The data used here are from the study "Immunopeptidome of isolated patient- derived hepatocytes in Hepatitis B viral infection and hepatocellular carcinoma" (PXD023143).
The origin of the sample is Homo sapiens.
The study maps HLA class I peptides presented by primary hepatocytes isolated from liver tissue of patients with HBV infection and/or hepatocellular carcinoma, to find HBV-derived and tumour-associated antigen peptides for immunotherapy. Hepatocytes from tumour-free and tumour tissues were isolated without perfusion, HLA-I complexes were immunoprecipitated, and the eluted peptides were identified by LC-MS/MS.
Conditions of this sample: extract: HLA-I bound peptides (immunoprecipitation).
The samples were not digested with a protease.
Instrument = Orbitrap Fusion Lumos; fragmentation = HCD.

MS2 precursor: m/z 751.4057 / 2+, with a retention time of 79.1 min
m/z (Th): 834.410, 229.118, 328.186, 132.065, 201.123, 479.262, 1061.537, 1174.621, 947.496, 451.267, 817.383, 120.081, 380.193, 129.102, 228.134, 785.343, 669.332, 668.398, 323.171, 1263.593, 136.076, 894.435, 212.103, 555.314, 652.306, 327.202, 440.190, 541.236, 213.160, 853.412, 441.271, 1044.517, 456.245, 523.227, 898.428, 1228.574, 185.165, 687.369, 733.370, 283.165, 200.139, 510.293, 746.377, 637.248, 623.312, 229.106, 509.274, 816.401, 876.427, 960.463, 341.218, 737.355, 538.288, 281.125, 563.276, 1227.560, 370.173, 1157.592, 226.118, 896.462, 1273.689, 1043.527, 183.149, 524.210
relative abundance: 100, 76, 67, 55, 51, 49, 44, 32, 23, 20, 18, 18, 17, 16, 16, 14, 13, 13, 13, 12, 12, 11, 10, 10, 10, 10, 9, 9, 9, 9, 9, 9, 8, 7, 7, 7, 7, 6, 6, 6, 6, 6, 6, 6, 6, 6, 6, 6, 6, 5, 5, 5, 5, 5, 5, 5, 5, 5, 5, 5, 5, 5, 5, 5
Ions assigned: y4+ (509.274), y5+ (623.312), y6+ (737.355), y7+ (834.410), y8+ (947.496), y9+ (1061.537), y10+ (1174.621), y11+ (1273.689), b2+ (229.118), b3+ (328.186), b4+ (441.271), b5+ (555.314), b6+ (668.398), y7-H2O+ (816.401), y7-NH3+ (817.383), y9-H2O+ (1043.527), y9-NH3+ (1044.517), y10-NH3+ (1157.592), b5-NH3+ (538.288), a2+ (201.123), internal-LV-CO (185.165), internal-IN-CO (200.139), internal-PN (212.103), internal-LV (213.160), internal-IN (228.134), internal-VIN (327.202), internal-INL (341.218), internal-PNNN (440.190), internal-PNNNT (541.236), internal-PNNNTK (669.332), immonium F (120.081)
Possible peptides:
1. DLVINLPNNNTKF: 0.99
Modifications: none
Explained intensity: 63%
Bond coverage: 8 of 12
Protein match: Carbamoyl-phosphate synthase [ammonia], mitochondrial (CPS1, P31327)
Location: 1433-1445
Species: Homo sapiens
Measured neutral mass: 1500.797 Da
Order not fixed by the main ion series: D1-L2, N10-F13